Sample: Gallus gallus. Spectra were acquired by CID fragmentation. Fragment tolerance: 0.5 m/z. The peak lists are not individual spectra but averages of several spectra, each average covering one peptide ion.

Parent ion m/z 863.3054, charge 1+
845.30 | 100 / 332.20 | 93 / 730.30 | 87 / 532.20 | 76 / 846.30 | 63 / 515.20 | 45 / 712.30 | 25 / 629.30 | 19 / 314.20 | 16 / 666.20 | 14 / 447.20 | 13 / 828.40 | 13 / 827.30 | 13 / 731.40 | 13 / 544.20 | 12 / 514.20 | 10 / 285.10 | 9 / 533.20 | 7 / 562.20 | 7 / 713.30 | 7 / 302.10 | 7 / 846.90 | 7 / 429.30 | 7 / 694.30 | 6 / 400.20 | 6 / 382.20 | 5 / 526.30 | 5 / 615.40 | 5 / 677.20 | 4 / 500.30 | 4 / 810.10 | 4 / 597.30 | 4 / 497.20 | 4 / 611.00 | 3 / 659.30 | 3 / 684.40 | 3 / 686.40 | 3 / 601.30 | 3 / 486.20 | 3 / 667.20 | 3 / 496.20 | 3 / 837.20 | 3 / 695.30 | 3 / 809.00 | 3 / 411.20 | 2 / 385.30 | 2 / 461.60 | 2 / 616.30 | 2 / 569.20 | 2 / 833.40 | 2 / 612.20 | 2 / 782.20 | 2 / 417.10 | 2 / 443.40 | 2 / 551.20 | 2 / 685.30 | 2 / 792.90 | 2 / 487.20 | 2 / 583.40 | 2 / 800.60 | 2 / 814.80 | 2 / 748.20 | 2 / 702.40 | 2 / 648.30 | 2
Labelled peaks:
332.20 → y3
447.20 → y4
532.20 → b4
629.30 → b5
730.30 → b6
314.20 → y3-H2O
544.20 → y5-H2O
514.20 → b4-H2O
515.20 → b4-NH3
712.30 → b6-H2O
845.30 → p-H2O
533.20 → b4 isotope
713.30 → b6-H2O isotope
731.40 → b6 isotope
Proposed sequence: WDDDPTD, 99%
Elemental formula: C36H46N8O17
Bond coverage: 4 of 6
Order taken from the database: W1-D3